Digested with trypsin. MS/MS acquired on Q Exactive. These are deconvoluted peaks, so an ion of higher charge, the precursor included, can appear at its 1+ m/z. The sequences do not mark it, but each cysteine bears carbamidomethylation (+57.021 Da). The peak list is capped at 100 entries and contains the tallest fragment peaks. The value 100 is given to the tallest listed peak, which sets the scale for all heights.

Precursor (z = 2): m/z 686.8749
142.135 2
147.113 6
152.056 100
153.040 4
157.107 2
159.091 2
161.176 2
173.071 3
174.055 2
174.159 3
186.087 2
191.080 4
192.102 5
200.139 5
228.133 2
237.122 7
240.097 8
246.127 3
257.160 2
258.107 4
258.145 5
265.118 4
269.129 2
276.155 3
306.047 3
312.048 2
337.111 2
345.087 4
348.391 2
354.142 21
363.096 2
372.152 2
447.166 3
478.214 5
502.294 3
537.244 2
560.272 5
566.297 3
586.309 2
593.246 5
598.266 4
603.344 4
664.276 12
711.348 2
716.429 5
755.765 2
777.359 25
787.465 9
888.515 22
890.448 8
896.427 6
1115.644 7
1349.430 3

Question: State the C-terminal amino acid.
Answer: Lysine, symbol K.

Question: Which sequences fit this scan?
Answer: EQNLTALTNIQK
Confidence in the match: 99%

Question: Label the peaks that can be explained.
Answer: y8 (888.515) | b3-18 (354.142) | y7 (787.465) | b2-18 (240.097) | y10 (1115.644) | y1 (147.113) | y6 (716.429) | y2-17 (258.145) | y5 (603.344) | b2 (258.107) | y4 (502.294) | b3 (372.152) | y2-18 (257.160)

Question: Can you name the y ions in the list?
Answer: y1, y4, y5, y6, y7, y8 and y10.

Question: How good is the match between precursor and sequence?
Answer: By calculation the m/z is 686.8752, which means an error of -0.4 ppm.

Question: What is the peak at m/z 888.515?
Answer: It is y8 at m/z 888.515: the last 8 residues (TALTNIQK), charge 1+.

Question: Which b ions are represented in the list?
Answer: b2 and b3.